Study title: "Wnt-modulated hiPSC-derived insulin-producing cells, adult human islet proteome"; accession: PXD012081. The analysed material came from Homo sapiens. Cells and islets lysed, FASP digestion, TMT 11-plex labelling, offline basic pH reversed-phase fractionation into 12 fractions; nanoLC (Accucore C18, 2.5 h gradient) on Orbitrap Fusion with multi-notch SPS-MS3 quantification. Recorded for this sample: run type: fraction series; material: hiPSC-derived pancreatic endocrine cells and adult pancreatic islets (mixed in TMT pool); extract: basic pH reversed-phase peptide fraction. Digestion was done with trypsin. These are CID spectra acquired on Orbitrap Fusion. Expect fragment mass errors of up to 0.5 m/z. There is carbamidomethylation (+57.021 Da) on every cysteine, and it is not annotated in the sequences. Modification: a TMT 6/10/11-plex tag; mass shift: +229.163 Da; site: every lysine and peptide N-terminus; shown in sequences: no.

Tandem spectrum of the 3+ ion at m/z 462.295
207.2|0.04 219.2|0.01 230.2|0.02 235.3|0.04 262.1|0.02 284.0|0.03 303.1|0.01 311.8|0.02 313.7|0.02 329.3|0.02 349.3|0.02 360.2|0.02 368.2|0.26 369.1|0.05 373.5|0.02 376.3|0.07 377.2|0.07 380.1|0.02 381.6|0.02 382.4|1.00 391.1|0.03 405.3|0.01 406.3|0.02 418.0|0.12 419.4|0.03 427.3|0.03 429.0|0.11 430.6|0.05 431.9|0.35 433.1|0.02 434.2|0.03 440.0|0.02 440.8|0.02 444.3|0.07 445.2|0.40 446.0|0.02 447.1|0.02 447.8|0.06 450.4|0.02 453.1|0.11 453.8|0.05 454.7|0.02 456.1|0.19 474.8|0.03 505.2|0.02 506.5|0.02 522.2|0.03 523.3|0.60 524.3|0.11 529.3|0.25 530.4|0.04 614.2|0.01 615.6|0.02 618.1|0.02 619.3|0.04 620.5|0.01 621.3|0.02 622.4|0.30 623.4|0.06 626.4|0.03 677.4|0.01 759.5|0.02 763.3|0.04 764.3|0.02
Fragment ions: 382.4 (b5^2), 523.3 (y2), 431.9 (b6^2), 622.4 (y3), 529.3 (b3), 429.0 (y5^2), 524.3 (y2 13C), 376.3 (y1), 623.4 (y3 13C), 530.4 (b3 13C), 626.4 (b4)
Leading candidate: SIVPHVFK 0.99
Modified residues: only the fixed ones
Chemical formula: C61[13C]8H111N13[15N]2O14
Source protein: Ubiquitin carboxyl-terminal hydrolase 11 (USP11, P51784)
Protein's organism: Homo sapiens
Order taken from the database: S1-V3